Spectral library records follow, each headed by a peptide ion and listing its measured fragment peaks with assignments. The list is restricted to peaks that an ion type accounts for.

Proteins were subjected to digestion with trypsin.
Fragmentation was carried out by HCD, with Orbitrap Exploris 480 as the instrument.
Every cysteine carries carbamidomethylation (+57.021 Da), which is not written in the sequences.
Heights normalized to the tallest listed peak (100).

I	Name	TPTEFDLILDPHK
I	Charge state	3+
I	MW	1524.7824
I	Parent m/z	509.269
Product m/z  abundance %  Annotation
120.081  46  imm F
129.102  22  y1-H2O
130.086  12  y1-NH3
147.113  14  y1
171.113  15  a2
191.116  5  y3++
199.107  13  b2
203.103  6  int(TE-CO)
207.124  6  int(PH-CO)
231.098  10  int(TE)
235.119  39  int(PH)
266.161  8  y2-H2O
284.171  24  y2
300.155  4  b3
310.140  6  int(PTE-H2O)
328.151  9  int(PTE)
363.214  20  y3-H2O
381.224  100  y3
429.199  9  b4
463.233  4  int(LDPH)
475.216  5  int(PTEF)
478.242  5  y4-H2O
496.252  11  y4
576.266  7  b5
590.245  16  int(PTEFD)
609.335  42  y5
673.285  7  b6-H2O
691.293  44  b6
703.330  6  int(PTEFDL)
722.424  13  y6
776.381  11  a7
786.368  12  b7-H2O
804.375  12  b7
835.505  5  y7
950.536  4  y8
1097.599  5  y9
Reliability: very high, 99%

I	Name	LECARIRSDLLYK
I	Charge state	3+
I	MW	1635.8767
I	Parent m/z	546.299
Product m/z  abundance %  Annotation
129.102  48  y1-H2O
130.086  42  y1-NH3
136.076  72  imm Y
147.113  47  y1
215.139  8  a2
243.134  6  b2
292.165  4  y2-H2O
293.149  2  y2-NH3
310.176  21  y2
423.259  2  y3
450.247  2  b7++
465.590  2  y11+++
536.343  4  y4
540.628  3  precursor-NH3+++
542.275  2  b9-H2O++
542.762  6  b9-NH3++
551.277  100  b9++
599.308  2  b10-NH3++
607.819  72  b10++
609.353  2  y10-NH3++
664.362  100  b11++
689.368  7  y11-NH3++
697.881  7  y11++
745.893  43  b12++
753.399  2  y12-H2O++
753.892  9  y12-NH3++
762.403  10  y12++
1084.517  4  b9-NH3
1197.605  5  b10-NH3
1310.679  3  b11-NH3
Reliability: very high, 99%

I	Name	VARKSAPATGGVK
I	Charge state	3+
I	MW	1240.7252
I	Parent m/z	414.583
Product m/z  abundance %  Annotation
129.102  28  y1-H2O
130.086  38  y1-NH3
147.113  30  y1
216.097  2  int(TGG)
246.181  3  y2
271.674  2  b5++
287.171  1  int(KSA)
303.203  1  y3
307.192  4  b6++
315.184  4  y7++
355.718  3  b7++
360.224  2  y4
391.237  9  b8++
408.578  6  precursor-H2O+++
432.756  5  b9-H2O++
441.761  7  b9++
461.268  7  y5
470.271  24  b10++
489.777  5  b11-H2O++
498.782  100  b11++
525.313  2  b5-NH3
532.308  4  y6
548.317  12  b12++
585.381  2  a6
596.352  3  b6-NH3
613.378  5  b6
629.362  6  y7
753.473  1  a8
781.468  3  b8
968.564  4  a11
979.534  1  b11-NH3
996.557  20  b11
Reliability: very high, 99%

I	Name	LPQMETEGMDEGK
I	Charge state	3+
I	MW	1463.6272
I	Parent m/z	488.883
Product m/z  abundance %  Annotation
129.102  42  y1-H2O
186.124  27  y2-H2O
204.135  72  y2
226.119  56  int(PQ)
245.078  17  int(DE)
315.167  39  y3-H2O
333.177  21  y3
339.203  27  b3
357.159  21  int(PQM)
448.205  60  y4
470.243  27  b4
486.205  20  int(PQME)
579.243  21  y5
599.285  22  b5
636.264  100  y6
682.319  21  b6-H2O
700.334  20  b6
747.302  18  y7-H2O
Reliability: very high, 98%

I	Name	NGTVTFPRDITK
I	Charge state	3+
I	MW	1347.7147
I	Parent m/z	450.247
Product m/z  abundance %  Annotation
120.081  30  imm F
129.102  64  y1-H2O
130.086  70  y1-NH3
144.077  11  a2
147.113  62  y1
172.072  13  b2
173.128  66  int(TV-CO)
183.113  28  int(TV-H2O)
201.123  22  int(TV)
248.160  20  y2
255.108  9  b3-H2O
361.246  12  y3
365.216  36  y6++
438.751  36  y7++
489.274  100  y8++
530.294  11  y9-NH3++
538.807  43  y9++
617.843  11  y11++
711.418  10  y6-H2O
712.404  14  y6-NH3
729.426  92  y6
876.491  26  y7
977.542  44  y8
Reliability: very high, 99%